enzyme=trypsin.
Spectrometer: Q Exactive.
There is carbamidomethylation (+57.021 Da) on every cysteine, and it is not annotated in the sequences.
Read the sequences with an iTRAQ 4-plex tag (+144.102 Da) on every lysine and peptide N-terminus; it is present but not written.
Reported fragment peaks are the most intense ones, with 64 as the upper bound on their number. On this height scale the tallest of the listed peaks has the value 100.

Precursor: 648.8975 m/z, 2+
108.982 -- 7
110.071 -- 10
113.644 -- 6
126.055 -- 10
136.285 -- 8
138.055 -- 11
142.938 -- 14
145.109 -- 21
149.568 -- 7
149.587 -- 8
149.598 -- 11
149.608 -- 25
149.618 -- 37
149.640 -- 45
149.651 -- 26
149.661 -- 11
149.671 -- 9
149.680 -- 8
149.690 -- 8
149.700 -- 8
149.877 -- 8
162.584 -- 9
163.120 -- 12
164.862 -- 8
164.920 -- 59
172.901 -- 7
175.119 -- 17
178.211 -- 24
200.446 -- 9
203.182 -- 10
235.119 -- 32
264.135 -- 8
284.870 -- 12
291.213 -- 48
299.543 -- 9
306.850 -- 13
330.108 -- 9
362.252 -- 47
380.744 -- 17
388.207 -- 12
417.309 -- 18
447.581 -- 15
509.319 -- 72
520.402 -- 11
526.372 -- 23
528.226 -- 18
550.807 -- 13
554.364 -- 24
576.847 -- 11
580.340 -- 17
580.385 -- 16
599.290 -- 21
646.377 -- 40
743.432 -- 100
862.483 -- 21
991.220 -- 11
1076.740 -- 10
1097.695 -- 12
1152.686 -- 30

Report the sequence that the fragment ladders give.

The precursor at m/z 648.8975, charge 2+, has a neutral mass of 1295.780 Da.

y series (read from the C-terminus; start 19.018, water plus a proton):
y1 291.213: +272.195 = K(+144.10)
y2 362.252: +71.039 = A
y3 509.319: +147.067 = F
y4 646.377: +137.058 = H
y5 743.432: +97.055 = P
Spacing between the final y ion and MH+: 553.36 = perhaps H + K(+144.10), after taking off the terminal +144.10 (order unknown)

For the b series, read from the N-terminus and start from a proton (1.007):
b1 417.309: +416.302 = K(+144.10) with the terminal +144.10
b2 554.364: +137.055 = H

The sequence assigned to this spectrum is KHPHFAK, and its computed mass is 1295.783 Da.

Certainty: 0.99
Peak identities:
mz,ion
743.432,y_5
509.319,y_3
291.213,y_1
362.252,y_2
646.377,y_4
554.364,b_2
526.372,a_2
145.109,cleaved tag
417.309,b_1
110.071,imm. H